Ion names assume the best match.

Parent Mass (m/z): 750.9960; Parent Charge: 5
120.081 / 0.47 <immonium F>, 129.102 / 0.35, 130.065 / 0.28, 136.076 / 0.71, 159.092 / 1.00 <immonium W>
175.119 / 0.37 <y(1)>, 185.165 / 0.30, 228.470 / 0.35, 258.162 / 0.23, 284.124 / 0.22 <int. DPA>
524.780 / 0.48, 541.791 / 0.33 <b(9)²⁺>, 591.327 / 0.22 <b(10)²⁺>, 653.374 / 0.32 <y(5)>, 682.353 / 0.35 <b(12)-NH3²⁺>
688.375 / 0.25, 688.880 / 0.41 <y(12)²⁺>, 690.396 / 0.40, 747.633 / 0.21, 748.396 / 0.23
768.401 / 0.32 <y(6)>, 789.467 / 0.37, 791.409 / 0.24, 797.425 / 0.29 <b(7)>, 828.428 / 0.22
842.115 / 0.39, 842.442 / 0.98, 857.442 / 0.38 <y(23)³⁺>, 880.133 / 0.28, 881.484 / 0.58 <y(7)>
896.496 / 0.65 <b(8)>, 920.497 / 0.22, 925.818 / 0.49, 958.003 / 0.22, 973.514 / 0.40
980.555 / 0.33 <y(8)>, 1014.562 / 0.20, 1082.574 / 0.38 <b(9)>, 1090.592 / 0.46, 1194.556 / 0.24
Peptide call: KLHVGDFVWVAQETNPRDPANPGELVLDHIVER [0.90]
PTMs: none
Molecular formula: C168H260N48O50
Calculated monoisotopic mass: 3749.9278 Da
Precursor error: +4.2 ppm
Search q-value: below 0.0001
Residues whose order the peaks leave open: K1-F7, A11-N21, P22-L25, H29-E32

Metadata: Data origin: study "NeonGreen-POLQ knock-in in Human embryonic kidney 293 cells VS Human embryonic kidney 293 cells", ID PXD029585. Source species: Homo sapiens. Pull-down of endogenously NeonGreen-tagged DNA polymerase theta (Polθ) from nuclear extracts of HEK-293T knock-in cells to identify its binding partners, compared with the same beads incubated in extracts of untagged parental HEK cells. The study addresses how Polθ repairs DNA double-strand breaks in mitosis and interacts with homologous recombination proteins; three independent experiments were analysed. Conditions of this sample: strain: HEK-293T; material: nuclear extract; extract: mNeonGreen-Trap immunoprecipitation. The digest was prepared with trypsin. Acquired on Orbitrap Exploris 480 with HCD.